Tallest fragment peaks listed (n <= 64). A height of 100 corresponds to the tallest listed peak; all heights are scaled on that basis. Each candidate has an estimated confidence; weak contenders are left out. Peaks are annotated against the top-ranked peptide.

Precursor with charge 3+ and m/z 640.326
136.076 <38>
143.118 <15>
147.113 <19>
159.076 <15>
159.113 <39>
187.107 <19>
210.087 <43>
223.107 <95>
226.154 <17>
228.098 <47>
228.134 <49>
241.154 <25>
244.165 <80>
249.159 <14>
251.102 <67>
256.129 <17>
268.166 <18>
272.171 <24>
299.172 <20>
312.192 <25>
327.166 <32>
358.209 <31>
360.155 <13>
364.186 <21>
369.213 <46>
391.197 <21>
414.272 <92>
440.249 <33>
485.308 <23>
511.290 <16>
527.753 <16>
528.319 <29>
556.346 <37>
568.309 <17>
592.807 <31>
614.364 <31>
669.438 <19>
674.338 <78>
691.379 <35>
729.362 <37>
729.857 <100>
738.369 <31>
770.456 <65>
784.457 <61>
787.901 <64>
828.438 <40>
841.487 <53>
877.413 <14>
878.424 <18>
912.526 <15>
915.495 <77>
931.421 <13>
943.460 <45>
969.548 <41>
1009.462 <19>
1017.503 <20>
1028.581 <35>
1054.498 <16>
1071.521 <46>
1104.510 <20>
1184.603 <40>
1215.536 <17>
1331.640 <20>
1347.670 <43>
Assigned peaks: 729.857 [y12-NH3^2], 244.165 [y2], 674.338 [y11^2], 787.901 [y13^2], 228.134 [internal-VQ], 228.098 [b3-H2O], 1071.521 [y9], 943.460 [y8], 1347.670 [y11], 1184.603 [y10], 828.438 [y7], 159.113 [internal-SV-CO], 136.076 [Y immonium], 729.362 [y12-H2O^2], 691.379 [y6], 327.166 [b4-H2O], 592.807 [y10^2], 358.209 [y3], 738.369 [y12^2], 528.319 [y5], 391.197 [internal-VQY], 187.107 [internal-SV], 147.113 [y1], 878.424 [b16-NH3^2], 226.154 [y2-H2O], 1054.498 [y9-NH3], 527.753 [y9-NH3^2], 511.290 [y5-NH3], 159.076 [b2]
Candidates:
1. ASSVVQYLQDHYGINPK (confidence 99%)
Modifications: none; Molecular formula: C86H131N23O27; Share of listed intensity explained: 48%; Cleavages seen: 13 of 16; Protein: OmpA family protein (PBR_0350, D8DY01); Taxon: Segatella baroniae; Precursor neutral mass: 1917.956 Da; Residues the ladder does not order: A1-S2, S3-V4, G13-I14
Likely also present: SYIMDIAAPGLK, charge 2, m/z 639.84; its peaks: 251.102 [b2], 364.186 [b3], 414.272 [y4], 485.308 [y5], 556.346 [y6], 784.457 [y8], 915.495 [y9], 1028.581 [y10]

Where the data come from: Origin (species): Segatella baroniae B14. The sample: strain: B14; material: cells; medium: M2-B. Protein cleavage by trypsin. Instrument: Q Exactive HF, HCD.